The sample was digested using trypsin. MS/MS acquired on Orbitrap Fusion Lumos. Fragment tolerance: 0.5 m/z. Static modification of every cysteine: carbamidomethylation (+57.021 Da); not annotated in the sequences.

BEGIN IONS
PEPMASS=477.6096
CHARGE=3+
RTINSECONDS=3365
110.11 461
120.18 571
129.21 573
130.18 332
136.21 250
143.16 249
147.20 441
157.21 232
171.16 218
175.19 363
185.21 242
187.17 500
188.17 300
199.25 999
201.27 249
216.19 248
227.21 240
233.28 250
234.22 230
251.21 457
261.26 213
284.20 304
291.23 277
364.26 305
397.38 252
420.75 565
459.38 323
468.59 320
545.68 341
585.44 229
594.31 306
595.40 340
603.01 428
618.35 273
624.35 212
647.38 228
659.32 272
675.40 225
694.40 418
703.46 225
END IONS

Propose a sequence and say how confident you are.
- LLNTNDIHLLHK (99%)

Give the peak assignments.
110.11: H immonium, 129.21: y(1)-H2O, 147.20: y(1), 199.25: a(2), 227.21: b(2), 284.20: y(2), 397.38: y(3), 545.68: y(9)++, 603.01: y(10)++, 647.38: y(5), 659.32: y(11)++